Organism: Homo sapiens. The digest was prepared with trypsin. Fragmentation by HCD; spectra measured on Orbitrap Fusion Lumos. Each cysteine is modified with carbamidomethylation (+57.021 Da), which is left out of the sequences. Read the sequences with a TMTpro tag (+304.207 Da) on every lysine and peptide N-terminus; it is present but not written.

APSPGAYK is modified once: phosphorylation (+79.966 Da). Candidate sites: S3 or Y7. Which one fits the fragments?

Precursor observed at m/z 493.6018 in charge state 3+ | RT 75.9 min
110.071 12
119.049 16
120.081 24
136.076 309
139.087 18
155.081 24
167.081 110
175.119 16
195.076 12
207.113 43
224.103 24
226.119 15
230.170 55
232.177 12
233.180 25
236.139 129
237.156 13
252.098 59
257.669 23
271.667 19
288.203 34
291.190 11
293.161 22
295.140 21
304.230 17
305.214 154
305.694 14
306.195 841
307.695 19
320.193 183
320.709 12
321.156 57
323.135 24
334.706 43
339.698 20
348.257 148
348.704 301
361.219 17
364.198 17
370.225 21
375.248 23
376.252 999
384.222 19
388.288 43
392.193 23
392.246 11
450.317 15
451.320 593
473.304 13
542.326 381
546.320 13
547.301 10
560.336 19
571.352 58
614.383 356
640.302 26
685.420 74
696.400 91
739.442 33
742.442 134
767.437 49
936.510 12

Placement on S3 fits y2 at 614.383, y3 at 685.420 and y4 at 742.442; placement on Y7 does not. site: S3 | peptide: APS(+79.97)PGAYK.

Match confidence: very strong, 99%
Fragment assignments: y1 (451.320) | y2 (614.383) | y2²⁺ (307.695) | y3 (685.420) | y4 (742.442) | b1 (376.252) | b2 (473.304) | b3 (640.302) | b3-H3PO4 (542.326) | b5-H3PO4 (696.400) | b6-H3PO4 (767.437) | a1 (348.257) | int. PG (155.081) | int. PGA (226.119) | Imm-Y (136.076) | whole tag (305.214)